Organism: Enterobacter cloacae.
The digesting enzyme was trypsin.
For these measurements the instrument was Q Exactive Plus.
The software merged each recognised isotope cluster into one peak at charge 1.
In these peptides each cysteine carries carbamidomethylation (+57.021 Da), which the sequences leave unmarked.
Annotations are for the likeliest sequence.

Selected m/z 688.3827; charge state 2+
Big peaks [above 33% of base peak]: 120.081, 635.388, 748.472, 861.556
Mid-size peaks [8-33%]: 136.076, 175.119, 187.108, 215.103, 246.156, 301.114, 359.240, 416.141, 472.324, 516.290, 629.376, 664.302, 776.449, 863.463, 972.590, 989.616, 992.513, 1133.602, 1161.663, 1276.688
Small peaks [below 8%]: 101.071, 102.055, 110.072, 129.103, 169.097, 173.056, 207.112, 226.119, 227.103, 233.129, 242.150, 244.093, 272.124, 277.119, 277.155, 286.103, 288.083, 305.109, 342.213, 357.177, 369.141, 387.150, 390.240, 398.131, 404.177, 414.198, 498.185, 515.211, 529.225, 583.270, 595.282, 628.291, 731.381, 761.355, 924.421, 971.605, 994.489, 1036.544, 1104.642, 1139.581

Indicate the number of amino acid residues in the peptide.
Residue count: 12.

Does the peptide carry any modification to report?
No modifications to list.

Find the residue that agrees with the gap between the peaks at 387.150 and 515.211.
Measured gap 128.061 versus residue mass 128.059: a match to glutamine (Q).

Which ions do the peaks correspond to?
175.119: y1 +R; 246.156: y2 +A; 359.240: y3 +I; 472.324: y4 +I; 635.388: y5 +Y; 748.472: y6 +L; 861.556: y7 +I; 989.616: y8 +Q; 1104.642: y9 +D; 1161.663: y10 +G; 1276.688: y11 +D; 215.103: b2 +VD; 272.124: b3 +G; 387.150: b4 +D; 515.211: b5 +Q; 628.291: b6 +I; 342.213: y3-NH3; 972.590: y8-NH3; 369.141: b4-H2O; 498.185: b5-NH3; 187.108: a2; 173.056: int. DG; 242.150: int. QI; 244.093: int. DQ; 277.155: int. LY; 288.083: int. DGD; 301.114: int. GDQ; 357.177: int. DQI; 390.240: int. ILY; 414.198: int. GDQI; 416.141: int. DGDQ; 101.071: imm. Q; 136.076: imm. Y

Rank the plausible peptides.
* VDGDQILYIIAR [confident, 99%]

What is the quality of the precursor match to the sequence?
Using the theoretical m/z of 688.3826, one obtains an error of +0.1 ppm.

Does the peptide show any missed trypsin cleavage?
No.

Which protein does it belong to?
Phosphoglucosamine mutase (glmM, A0A3R8ZGT2), residues 257 to 268 (not unique: other genes encoding it, 1).

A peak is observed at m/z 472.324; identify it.
m/z 472.324 is due to y4, that is, the last 4 residues (IIAR), charge 1+.